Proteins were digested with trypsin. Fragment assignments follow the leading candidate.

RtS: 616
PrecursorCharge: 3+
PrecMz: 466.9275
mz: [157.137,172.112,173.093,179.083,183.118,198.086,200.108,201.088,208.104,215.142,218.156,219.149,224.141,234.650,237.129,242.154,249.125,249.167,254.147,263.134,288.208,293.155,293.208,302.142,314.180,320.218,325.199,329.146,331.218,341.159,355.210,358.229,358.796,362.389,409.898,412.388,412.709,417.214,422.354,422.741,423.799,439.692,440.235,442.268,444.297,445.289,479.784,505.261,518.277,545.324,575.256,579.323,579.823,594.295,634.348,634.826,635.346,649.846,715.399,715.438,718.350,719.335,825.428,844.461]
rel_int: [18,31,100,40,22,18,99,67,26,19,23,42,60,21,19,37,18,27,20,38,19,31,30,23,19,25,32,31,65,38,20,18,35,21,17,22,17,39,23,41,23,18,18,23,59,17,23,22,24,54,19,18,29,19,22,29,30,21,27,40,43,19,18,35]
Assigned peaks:
224.141,b2-H2O
242.154,b2
358.229,y6²⁺
417.214,y3
422.741,y7²⁺
545.324,y4
579.323,y10²⁺
634.348,y11-H2O²⁺
634.826,y11-NH3²⁺
715.438,y6
844.461,y7
ID: LQAEIEGLKNQR
Estimated probability: 90%
Modified residues: none
Elemental formula: C59H103N19O20
Monoisotopic mass: 1397.7627 Da
Cleavages seen: 5 of 11
Neutral mass: 1397.761 Da
Stretches of unproven order: L1-Q2, A3-I5, G7-L8, N10-R12